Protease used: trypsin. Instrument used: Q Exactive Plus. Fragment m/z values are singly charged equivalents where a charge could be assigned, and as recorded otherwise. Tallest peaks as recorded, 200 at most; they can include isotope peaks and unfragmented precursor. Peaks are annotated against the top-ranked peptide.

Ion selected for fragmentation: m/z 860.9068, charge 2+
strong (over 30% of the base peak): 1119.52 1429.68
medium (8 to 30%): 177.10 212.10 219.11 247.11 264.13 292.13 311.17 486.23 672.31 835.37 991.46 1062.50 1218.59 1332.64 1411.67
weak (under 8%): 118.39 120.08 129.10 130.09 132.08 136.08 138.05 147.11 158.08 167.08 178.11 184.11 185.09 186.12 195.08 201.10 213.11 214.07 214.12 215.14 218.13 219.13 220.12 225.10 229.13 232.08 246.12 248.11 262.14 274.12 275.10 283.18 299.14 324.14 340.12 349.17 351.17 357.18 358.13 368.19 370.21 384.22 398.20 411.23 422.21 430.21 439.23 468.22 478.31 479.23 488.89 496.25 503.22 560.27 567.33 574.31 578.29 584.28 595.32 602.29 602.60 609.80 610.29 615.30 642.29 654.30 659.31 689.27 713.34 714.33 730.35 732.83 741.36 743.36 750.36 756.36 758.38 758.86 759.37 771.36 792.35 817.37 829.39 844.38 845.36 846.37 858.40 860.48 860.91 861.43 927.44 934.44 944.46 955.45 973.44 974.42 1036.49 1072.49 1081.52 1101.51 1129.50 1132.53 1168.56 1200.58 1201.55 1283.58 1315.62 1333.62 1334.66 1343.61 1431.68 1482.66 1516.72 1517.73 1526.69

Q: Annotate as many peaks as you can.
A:
147.11,y1 +K
262.14,y2 +D
349.17,y3 +S
486.23,y4 +H
672.31,y5 +W
835.37,y6 +Y
934.44,y7 +V
991.46,y8 +G
1062.50,y9 +A
1119.52,y10 +G
560.27,y10^2+
1218.59,y11 +V
609.80,y11^2+
1332.64,y12 +N
1429.68,y13 +P
1516.72,y14 +S
758.86,y14^2+
292.13,b2 +(+57.02)-FS
503.22,b4 +PN
602.29,b5 +V
659.31,b6 +G
730.35,b7 +A
129.10,y1-H2O
130.09,y1-NH3
468.22,y4-H2O
654.30,y5-H2O
817.37,y6-H2O
1101.51,y10-H2O
1200.58,y11-H2O
1201.55,y11-NH3
1411.67,y13-H2O
750.36,y14-NH3^2+
274.12,b2-H2O
584.28,b5-H2O
642.29,b6-NH3
177.10,a1
264.13,a2
860.91,parent^2+
167.08,SP-H2O internal
184.11,PN-CO internal
185.09,SP internal
186.12,NV-CO internal
212.10,PN internal
214.12,NV internal
225.10,HS internal
299.14,SPN internal
311.17,PNV internal
324.14,WH internal
340.12,HSD internal
368.19,PNVG internal
398.20,SPNV internal
439.23,PNVGA internal
496.25,PNVGAG internal
120.08,F immonium
136.08,Y immonium
178.11,a1 isotope
213.11,PN internal isotope
759.37,y14^2+ isotope

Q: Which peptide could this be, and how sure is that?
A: (+57.02)-FSPNVGAGVYWHSDK
Probability correct: 85%
Next best: none found

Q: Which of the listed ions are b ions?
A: b2, b4, b5, b6 and b7.

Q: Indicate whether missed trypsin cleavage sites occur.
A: No, none.